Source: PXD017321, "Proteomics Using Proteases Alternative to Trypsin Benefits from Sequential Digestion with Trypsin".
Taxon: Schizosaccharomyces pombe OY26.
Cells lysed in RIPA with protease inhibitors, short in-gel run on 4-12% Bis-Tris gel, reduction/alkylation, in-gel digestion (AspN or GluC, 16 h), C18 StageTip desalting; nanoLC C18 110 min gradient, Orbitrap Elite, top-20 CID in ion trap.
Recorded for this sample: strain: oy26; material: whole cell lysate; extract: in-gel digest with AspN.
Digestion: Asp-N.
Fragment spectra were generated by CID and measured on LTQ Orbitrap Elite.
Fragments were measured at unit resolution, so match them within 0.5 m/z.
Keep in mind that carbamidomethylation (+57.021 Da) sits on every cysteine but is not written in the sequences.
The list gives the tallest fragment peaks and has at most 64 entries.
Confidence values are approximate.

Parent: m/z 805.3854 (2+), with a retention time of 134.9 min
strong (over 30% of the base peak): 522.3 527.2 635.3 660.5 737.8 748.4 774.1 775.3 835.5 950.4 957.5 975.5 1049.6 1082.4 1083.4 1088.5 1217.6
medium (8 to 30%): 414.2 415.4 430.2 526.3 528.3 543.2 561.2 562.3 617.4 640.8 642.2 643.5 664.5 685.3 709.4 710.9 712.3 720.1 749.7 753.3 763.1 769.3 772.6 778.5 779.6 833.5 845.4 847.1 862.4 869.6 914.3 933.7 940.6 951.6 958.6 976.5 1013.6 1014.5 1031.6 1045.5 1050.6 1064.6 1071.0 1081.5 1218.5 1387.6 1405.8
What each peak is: 522.3 = y(5) | 635.3 = y(6) +I | 748.4 = y(7) +L | 835.5 = y(8) +S | 950.4 = y(9) +D | 1049.6 = y(10) +V | 561.2 = b(5) | 660.5 = b(6) +V | 775.3 = b(7) +D | 862.4 = b(8) +S | 975.5 = b(9) +L | 1088.5 = b(10) +I | 1217.6 = b(11) +E | 430.2 = b(4)-18 | 543.2 = b(5)-18 | 845.4 = b(8)-17 | 957.5 = b(9)-18 | 1387.6 = b(13)-18 | 958.6 = b(9)-18 iso1 | 976.5 = b(9) iso1 | 1050.6 = y(10) iso1 | 1218.5 = b(11) iso1
Sequence: DMNSIVDSLIESTSV
Est. probability: 0.99
Modified residues: none | Elemental formula: C66H112N16O28S | Theoretical neutral mass: 1608.7553 Da | Explained intensity: 49% | Cleavages seen: 7 of 14 | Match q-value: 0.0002 | Protein: Glutamate synthase [NADH] (glt1, Q9C102) | Residues: 499-513 | Precursor neutral mass: 1608.756 Da